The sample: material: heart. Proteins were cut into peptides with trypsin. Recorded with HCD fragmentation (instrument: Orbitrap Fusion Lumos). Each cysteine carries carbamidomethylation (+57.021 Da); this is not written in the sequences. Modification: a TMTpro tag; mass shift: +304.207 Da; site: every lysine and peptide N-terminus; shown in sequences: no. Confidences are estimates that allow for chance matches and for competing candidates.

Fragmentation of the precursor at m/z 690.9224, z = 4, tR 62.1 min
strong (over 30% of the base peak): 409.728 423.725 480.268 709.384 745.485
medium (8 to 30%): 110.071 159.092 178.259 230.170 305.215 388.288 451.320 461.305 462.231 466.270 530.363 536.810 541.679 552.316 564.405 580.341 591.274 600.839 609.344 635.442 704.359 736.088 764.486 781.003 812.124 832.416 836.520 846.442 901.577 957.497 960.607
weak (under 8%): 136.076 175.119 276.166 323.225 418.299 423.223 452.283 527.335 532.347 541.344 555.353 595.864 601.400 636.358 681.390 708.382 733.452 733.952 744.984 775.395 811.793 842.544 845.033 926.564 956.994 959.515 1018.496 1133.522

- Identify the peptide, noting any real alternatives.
    FQEHIIQAPKPVEAIK, probability 99%

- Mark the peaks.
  [(451.320, "y_1"), (564.405, "y_2"), (635.442, "y_3"), (764.486, "y_4"), (960.607, "y_6"), (745.485, "y_8++"), (781.003, "y_9++"), (845.033, "y_10++"), (901.577, "y_11++"), (452.283, "b_1"), (580.341, "b_2"), (709.384, "b_3"), (846.442, "b_4"), (423.725, "b_4++"), (480.268, "b_5++"), (536.810, "b_6++"), (600.839, "b_7++"), (636.358, "b_8++"), (836.520, "y_10-NH3++"), (681.390, "a_3"), (530.363, "int(PK)"), (601.400, "int(APK)"), (926.564, "int(PKPVEA)"), (110.071, "Imm-H"), (305.215, "intact tag")]

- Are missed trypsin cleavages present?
  None present.

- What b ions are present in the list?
  b1, b2, b3, b4, b5, b6, b7 and b8.

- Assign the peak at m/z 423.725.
  m/z 423.725 represents b_4++, namely the first 4 residues (FQEH), charge 2+.

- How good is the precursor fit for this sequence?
  A theoretical m/z of 690.9203 puts the error at +3.1 ppm.